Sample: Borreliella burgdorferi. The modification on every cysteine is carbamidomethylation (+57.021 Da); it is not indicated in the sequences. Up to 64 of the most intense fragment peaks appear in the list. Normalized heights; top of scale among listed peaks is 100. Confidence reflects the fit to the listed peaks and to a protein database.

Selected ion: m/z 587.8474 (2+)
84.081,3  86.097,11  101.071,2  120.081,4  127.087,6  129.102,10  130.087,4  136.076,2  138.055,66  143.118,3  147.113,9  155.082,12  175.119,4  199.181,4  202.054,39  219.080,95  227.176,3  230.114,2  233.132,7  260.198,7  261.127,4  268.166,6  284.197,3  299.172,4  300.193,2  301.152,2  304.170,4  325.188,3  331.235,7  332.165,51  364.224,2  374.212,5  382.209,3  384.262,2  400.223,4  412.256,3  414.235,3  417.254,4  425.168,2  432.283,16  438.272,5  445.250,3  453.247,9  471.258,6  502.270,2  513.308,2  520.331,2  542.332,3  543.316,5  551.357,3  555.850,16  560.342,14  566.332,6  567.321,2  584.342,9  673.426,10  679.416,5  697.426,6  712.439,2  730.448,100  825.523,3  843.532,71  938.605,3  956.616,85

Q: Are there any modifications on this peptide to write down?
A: Yes, report oxidation on M2.

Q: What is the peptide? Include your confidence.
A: AM(+15.99)LLGIQTALK
Certainty: very strong
Runners-up: -

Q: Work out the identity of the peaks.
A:
y7	730.448
b2	219.080
y9	956.616
y8	843.532
b3	332.165
y4	432.283
p-CH4SO^2	555.850
y5	560.342
b2-CH4SO	155.082
imm. L/I	86.097
y6	673.426
y1-H2O	129.102
y1	147.113
y3	331.235
M(+15.99)L-CO internal	233.132
y2	260.198
b3-CH4SO	268.166
M(+15.99)LL internal	374.212
y5-NH3	543.316
b5-CH4SO	438.272
b7-CH4SO	679.416
M(+15.99)L internal	261.127
a4	417.254
LL-CO internal	199.181
a3	304.170
GIQ internal	299.172
y1-NH3	130.087
GIQT internal	400.223
IQTA internal	414.235
y5-H2O	542.332
b6-CH4SO	551.357
LL internal	227.176
y9-H2O	938.605
LGIQ internal	412.256
imm. K-NH3	84.081
b4	445.250
y8-H2O	825.523
LLG internal	284.197
QT internal	230.114
b5	502.270
y7-H2O	712.439
QTA internal	301.152
imm. Q	101.071